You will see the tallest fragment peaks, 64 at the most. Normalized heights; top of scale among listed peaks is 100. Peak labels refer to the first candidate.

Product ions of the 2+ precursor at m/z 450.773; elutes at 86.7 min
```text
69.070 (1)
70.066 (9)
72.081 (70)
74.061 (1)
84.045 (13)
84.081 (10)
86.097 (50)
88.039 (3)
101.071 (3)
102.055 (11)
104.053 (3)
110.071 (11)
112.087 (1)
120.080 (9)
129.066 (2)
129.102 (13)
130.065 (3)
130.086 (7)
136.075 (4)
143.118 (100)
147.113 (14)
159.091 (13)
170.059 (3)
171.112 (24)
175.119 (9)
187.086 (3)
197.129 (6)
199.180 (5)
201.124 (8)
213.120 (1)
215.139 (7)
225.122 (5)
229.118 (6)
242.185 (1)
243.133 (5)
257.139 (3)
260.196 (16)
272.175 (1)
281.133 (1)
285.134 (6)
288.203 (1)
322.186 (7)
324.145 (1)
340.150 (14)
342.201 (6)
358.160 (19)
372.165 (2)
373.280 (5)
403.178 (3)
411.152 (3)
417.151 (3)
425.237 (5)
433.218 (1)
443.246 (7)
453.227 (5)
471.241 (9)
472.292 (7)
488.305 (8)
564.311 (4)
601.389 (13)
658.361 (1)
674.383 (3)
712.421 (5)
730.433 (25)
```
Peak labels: 147.113 [y(1) +K]; 260.196 [y(2) +L]; 373.280 [y(3) +I]; 488.305 [y(4) +D]; 601.389 [y(5) +L]; 730.433 [y(6) +E]; 171.112 [b(2) +AV]; 129.102 [y(1)-H2O]; 130.086 [y(1)-NH3]; 242.185 [y(2)-H2O]; 712.421 [y(6)-H2O]; 143.118 [a(2)]; 201.124 [VE-CO internal]; 215.139 [EL-CO internal]; 225.122 [EL-H2O internal]; 229.118 [VE internal]; 243.133 [EL internal]; 340.150 [ELD-H2O internal]; 342.201 [VEL internal]; 358.160 [ELD internal]; 471.241 [ELDI internal]; 72.081 [immonium V]; 84.045 [immonium E-H2O]; 84.081 [immonium K-NH3]; 86.097 [immonium L/I]; 88.039 [immonium D]; 102.055 [immonium E]
Top candidate: AVELDILK
How sure: firm, 99%
Modified residues: none
Chemical formula: C41H73N9O13
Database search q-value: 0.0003
Protein's organism: Mytilus edulis
Observed mass: 899.531 Da
Order taken from the database: A1-V2

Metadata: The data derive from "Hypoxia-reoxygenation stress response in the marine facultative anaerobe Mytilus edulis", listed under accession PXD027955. The biological source of the sample is Mytilus edulis. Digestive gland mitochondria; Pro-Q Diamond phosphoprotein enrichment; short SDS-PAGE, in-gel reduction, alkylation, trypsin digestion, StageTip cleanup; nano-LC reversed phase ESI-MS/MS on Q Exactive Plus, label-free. Proteins were proteolysed with trypsin.